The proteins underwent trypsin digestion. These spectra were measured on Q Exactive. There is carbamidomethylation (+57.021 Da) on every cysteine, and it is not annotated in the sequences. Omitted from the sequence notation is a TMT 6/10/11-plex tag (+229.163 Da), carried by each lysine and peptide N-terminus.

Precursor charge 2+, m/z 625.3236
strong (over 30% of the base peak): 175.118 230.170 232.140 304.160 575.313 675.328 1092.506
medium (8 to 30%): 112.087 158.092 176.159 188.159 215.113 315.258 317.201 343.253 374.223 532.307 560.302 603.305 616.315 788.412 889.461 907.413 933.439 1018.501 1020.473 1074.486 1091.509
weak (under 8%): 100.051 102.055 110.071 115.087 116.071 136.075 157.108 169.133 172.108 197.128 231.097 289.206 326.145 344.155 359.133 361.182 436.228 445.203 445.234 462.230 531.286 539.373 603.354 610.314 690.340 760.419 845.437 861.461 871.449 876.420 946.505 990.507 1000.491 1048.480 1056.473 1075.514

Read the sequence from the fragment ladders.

Converting the precursor at m/z 625.3236 (2+) to neutral mass gives 1248.633 Da.

y ladder (C-terminus first), start = water + proton (19.018):
y1 175.118: +156.100 = R
y2 232.140: +57.022 = G
y3 361.182: +129.042 = E
y4 462.230: +101.048 = T
y5 575.313: +113.083 = L/I
y6 690.340: +115.027 = D
y7 876.420: +186.080 = W
y8 933.439: +57.019 = G
What is left from the last y ion to MH+: 316.20 = S with the terminal +229.16

b series, N-terminal end first, starting from the mass of a proton (1.007):
b1 317.201: +316.194 = S with the terminal +229.16
b2 374.223: +57.022 = G
b3 560.302: +186.079 = W
b4 675.328: +115.026 = D
b5 788.412: +113.084 = L/I
b6 889.461: +101.049 = T
b7 1018.501: +129.040 = E
b8 1075.514: +57.013 = G
Step from the final b ion to the whole peptide (MH+ - H2O): 156.12 = R

Matched to SGWDITEGR, 1248.630 Da calc. These steps cannot tell L from I.

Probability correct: 99%
Fragment assignments:
m/z 675.328: b4
m/z 232.140: y2
m/z 230.170: intact tag
m/z 575.313: y5
m/z 175.118: y1
m/z 788.412: b5
m/z 158.092: y1-NH3
m/z 1018.501: b7
m/z 889.461: b6
m/z 215.113: y2-NH3
m/z 616.315: p-H2O++
m/z 112.087: immonium R-NH3
m/z 317.201: b1
m/z 933.439: y8
m/z 560.302: b3
m/z 374.223: b2
m/z 532.307: a3
m/z 871.449: b6-H2O
m/z 102.055: immonium E
m/z 690.340: y6
m/z 289.206: a1
m/z 1075.514: b8
m/z 462.230: y4
m/z 990.507: a7
m/z 445.203: y4-NH3
m/z 231.097: internal-TE
m/z 361.182: y3
m/z 876.420: y7
m/z 344.155: y3-NH3
m/z 1000.491: b7-H2O
m/z 861.461: a6
m/z 157.108: y1-H2O
m/z 359.133: internal-GWD
m/z 760.419: a5